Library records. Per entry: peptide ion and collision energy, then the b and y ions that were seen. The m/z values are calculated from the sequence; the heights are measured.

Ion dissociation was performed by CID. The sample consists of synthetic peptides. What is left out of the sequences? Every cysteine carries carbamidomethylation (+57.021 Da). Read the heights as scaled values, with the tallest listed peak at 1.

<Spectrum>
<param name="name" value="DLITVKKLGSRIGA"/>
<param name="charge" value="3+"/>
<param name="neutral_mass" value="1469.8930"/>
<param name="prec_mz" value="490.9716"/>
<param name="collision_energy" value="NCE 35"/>
<mz_values>229.12 337.20 342.20 401.25 416.26 443.25 456.30 465.30 503.29 514.83 542.32 560.32 565.36 606.38 621.90 662.92 670.41 673.40 798.51 801.49</mz_values>
<intensity_values>0.160 0.050 0.070 0.060 0.090 0.040 0.070 0.110 0.010 0.140 0.040 0.120 0.920 0.030 1.000 0.060 0.020 0.080 0.030 0.020</intensity_values>
<annotation>"b2" "y7^2" "b3" "y8^2" "y4" "b4" "b8^2" "y9^2" "y5" "y10^2" "b5" "y6" "y11^2" "b11^2" "y12^2" "b12^2" "b6" "y7" "b7" "y8"</annotation>
</Spectrum>

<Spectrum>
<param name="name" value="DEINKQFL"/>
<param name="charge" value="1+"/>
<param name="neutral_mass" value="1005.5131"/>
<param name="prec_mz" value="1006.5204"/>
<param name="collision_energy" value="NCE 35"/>
<mz_values>358.16 472.20 535.32 600.30 649.37 728.36 762.45 875.43 891.49</mz_values>
<intensity_values>0.040 0.090 0.070 0.140 0.120 0.750 0.220 1.000 0.320</intensity_values>
<annotation>"b3" "b4" "y4" "b5" "y5" "b6" "y6" "b7" "y7"</annotation>
</Spectrum>

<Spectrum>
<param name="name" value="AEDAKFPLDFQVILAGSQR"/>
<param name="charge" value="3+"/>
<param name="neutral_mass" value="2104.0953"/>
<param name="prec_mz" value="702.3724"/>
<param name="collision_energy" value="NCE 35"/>
<mz_values>303.18 316.11 372.72 387.15 390.21 447.23 486.29 515.25 518.27 559.82 567.78 631.35 662.31 681.34 722.40 737.88 744.44 794.42 795.94 829.94 843.50 858.45 859.98 872.45 901.97 953.02 966.00 987.48 1134.55 1233.66 1262.61 1346.74 1361.67</mz_values>
<intensity_values>0.040 0.020 0.020 0.030 0.200 1.000 0.020 0.100 0.490 0.010 0.020 0.370 0.080 0.440 0.010 0.350 0.290 0.460 0.150 0.960 0.080 0.190 0.100 0.020 0.050 0.030 0.070 0.030 0.030 0.030 0.020 0.010 0.020</intensity_values>
<annotation>"y2" "b3" "y7^2" "b4" "y3" "y4" "y9^2" "b5" "y5" "y10^2" "b10^2" "y6" "b6" "b12^2" "y13^2" "b13^2" "y7" "b14^2" "y14^2" "b15^2" "y8" "b16^2" "y15^2" "b8" "b17^2" "y17^2" "b18^2" "b9" "b10" "y11" "b11" "y12" "b12"</annotation>
</Spectrum>

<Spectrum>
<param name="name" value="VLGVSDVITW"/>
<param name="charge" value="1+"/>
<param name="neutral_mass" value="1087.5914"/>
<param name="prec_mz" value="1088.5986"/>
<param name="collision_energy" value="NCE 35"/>
<mz_values>369.25 456.28 518.30 571.31 633.32 670.38 720.36 783.46 876.45 884.51</mz_values>
<intensity_values>0.060 0.010 0.020 0.290 0.020 0.600 0.040 1.000 0.090 0.400</intensity_values>
<annotation>"b4" "b5" "y4" "b6" "y5" "b7" "y6" "b8" "y8" "b9"</annotation>
</Spectrum>